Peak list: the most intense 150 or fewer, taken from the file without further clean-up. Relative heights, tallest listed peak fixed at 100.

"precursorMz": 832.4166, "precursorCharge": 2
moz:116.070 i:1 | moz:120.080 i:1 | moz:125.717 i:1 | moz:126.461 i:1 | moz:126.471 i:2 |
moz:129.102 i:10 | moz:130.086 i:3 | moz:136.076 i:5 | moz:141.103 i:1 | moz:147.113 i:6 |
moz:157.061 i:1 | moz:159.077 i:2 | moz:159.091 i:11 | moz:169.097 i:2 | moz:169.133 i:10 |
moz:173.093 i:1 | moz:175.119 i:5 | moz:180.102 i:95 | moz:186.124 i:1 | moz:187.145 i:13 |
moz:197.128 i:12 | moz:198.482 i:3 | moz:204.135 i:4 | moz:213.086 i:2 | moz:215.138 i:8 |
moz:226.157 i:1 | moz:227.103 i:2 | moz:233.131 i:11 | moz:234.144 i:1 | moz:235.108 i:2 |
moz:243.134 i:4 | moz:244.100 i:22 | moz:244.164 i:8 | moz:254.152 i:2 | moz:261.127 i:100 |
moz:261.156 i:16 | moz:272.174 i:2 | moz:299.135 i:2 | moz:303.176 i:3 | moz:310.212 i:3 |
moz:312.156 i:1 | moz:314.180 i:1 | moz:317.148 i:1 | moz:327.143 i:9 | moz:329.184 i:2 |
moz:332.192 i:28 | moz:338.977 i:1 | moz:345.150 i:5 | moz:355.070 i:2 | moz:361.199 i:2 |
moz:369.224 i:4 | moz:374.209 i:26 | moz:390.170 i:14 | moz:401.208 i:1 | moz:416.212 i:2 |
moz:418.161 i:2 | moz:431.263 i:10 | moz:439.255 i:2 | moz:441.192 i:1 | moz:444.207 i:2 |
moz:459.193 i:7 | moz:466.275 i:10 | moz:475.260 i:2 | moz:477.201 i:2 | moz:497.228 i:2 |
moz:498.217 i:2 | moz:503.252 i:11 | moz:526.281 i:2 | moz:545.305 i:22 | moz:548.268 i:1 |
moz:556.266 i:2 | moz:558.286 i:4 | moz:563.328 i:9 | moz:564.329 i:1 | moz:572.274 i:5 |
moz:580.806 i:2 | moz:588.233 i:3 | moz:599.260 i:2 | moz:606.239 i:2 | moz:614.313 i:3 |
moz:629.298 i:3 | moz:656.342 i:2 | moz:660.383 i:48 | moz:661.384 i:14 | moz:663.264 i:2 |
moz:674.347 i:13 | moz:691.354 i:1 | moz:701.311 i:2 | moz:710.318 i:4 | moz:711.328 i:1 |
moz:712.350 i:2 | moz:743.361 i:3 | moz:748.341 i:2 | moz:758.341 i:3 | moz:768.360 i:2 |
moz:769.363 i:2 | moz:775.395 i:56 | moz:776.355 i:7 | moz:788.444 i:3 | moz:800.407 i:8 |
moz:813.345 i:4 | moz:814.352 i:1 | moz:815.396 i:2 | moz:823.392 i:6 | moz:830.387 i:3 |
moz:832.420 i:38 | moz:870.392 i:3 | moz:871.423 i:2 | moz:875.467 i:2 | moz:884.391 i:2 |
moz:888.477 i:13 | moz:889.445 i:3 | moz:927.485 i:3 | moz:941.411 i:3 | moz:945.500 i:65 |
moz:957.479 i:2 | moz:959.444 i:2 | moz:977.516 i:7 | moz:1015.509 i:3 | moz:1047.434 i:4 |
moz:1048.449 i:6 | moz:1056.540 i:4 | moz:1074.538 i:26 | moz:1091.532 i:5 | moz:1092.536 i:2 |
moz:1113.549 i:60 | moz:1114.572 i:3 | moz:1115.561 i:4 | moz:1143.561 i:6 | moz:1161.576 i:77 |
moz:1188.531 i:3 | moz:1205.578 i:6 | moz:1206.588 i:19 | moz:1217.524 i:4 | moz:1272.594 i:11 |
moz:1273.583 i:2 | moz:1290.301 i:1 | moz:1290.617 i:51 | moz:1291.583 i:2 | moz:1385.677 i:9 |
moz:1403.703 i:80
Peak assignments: 147.113: y1; 204.135: y2; 261.156: y3; 332.192: y4; 431.263: y5; 545.305: y6; 674.347: y7; 775.395: y8; 888.477: y9; 945.500: y10; 1074.538: y11; 1161.576: y12; 1290.617: y13; 1403.703: y14; 261.127: b2; 374.209: b3; 503.252: b4; 776.355: b7; 129.102: y1-H2O; 130.086: y1-NH3; 186.124: y2-H2O; 314.180: y4-H2O; 656.342: y7-H2O; 927.485: y10-H2O; 1056.540: y11-H2O; 1143.561: y12-H2O; 197.128: b2-CH4SO; 310.212: b3-CH4SO; 439.255: b4-CH4SO; 572.274: b5-H2O; 712.350: b7-CH4SO; 758.341: b7-H2O; 871.423: b8-H2O; 233.131: a2; 475.260: a4; 832.420: precursor++; 187.145: internal IT-CO; 215.138: internal IT; 243.134: internal IE; 390.170: internal M(+15.99)IE; 444.207: internal TENV; 477.201: internal M(+15.99)IES
Top hit: IM(+15.99)IESEGITENVAGGK, probability 0.99
Mods: oxidation on M2; Chemical formula: C69H118N18O27S; Precursor mass error: +3.1 ppm; Cleavages seen: 14 of 15; Species: Sordaria macrospora

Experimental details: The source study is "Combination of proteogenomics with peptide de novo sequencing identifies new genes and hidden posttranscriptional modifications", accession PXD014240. This one is from Sordaria macrospora. Sample details: strain: R19027 (wild type); genotype: wild type; genome: PRJNA391581; material: mycelium; time: 7 days; medium: BMM liquid medium; method: trypsin digestion, pH 8. The sample was digested using trypsin.